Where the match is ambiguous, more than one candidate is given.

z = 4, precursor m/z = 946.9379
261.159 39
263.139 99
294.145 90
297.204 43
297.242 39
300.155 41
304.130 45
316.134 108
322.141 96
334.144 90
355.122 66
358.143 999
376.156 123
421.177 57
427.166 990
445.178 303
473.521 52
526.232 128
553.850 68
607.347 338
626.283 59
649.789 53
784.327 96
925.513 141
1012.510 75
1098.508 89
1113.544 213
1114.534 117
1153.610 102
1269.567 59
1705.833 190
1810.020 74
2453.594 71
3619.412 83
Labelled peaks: 607.347 is y5, 1012.510 is y8 +FEE, 1113.544 is y9 +T, 376.156 is b3 +EVM[Oxidation], 358.143 is b3-H2O, 445.178 is b4-H2O, 304.130 is internal SYA-H2O, 316.134 is internal VM[Oxidation]S-H2O, 322.141 is internal SYA, 334.144 is internal VM[Oxidation]S, 421.177 is internal M[Oxidation]SVS
Putative peptide: EVM[Oxidation]SVSYASTNLEWLHGC[Carbamidomethyl]PPPYHTFEEPTYVK
Match probability: 60%
Competing matches: something else (40%)
Measured neutral mass: 3783.722 Da

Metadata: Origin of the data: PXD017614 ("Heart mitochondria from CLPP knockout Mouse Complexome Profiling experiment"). The biological material was derived from Mus musculus. Experimental condition: material: heart mitochondria; extract: digitonin, BN-PAGE gel slices. For digestion, trypsin was used. The measurements were made on Q Exactive. Fragment peaks have been charge-reduced to 1+ wherever their charge could be determined.